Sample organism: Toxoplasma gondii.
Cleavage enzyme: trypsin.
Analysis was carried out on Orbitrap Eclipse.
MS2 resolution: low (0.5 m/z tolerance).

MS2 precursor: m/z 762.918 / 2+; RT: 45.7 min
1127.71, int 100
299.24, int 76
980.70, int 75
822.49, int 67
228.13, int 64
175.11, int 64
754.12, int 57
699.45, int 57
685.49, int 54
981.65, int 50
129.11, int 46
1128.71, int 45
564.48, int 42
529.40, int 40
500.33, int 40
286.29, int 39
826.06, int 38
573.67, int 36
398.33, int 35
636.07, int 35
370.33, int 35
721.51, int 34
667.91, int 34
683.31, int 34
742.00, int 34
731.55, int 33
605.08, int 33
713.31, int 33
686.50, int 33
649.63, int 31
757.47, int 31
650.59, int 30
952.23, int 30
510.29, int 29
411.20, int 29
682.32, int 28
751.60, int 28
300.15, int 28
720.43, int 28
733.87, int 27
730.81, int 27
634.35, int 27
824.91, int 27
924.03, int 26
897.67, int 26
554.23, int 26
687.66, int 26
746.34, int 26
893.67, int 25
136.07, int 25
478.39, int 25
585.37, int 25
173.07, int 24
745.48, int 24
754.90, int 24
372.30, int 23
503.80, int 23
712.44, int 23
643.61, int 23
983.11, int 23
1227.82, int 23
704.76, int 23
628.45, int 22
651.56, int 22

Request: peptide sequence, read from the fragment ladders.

Since the precursor at m/z 762.918 has charge 2+, its neutral mass is 1523.821 Da.

Series: y; read from: C-terminus; start: water plus a proton (19.018):
y1 175.11: +156.09 = R
y 529.40: +354.29 = a stretch of undetermined residues
y 628.45: +99.05 = V
y 685.49: +57.04 = G
y 822.49: +137.00 = H
y 893.67: +71.18 = A
y 980.70: +87.03 = S
y 1127.71: +147.01 = F
From the last y ion up to MH+: 397.12 = a stretch of undetermined residues

b ladder as read from the N-terminus, with a proton (1.007) as the base:
b 129.11: +128.10 = a gap that fits K/Q, or A + G (order open)
b 228.13: +99.02 = V
b 299.24: +71.11 = A
b 398.33: +99.09 = V
b 897.67: +499.34 = a stretch of undetermined residues

Putting the steps together: <128.10>VAVFSAHGV<354.29>R. This is not a full sequence.

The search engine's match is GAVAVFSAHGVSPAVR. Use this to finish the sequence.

128.10 Da is GA, whose residues add up to 128.059.
354.29 Da is SPAV, whose residues add up to 354.190.
The peptide's calculated mass is 1523.821 Da.

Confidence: confident
Interpreted peaks: b2 = 129.11; y1 = 175.11; b3 = 228.13; b4 = 299.24; a5 = 370.33; b5 = 398.33; y5 = 529.40; y11++ = 564.48; y6 = 628.45; y13++ = 649.63; y7 = 685.49; precursor-H2O++ = 754.12; y8 = 822.49; y9 = 893.67; b10 = 897.67; y10 = 980.70; y10 13C = 981.65; y11 = 1127.71; y11 13C = 1128.71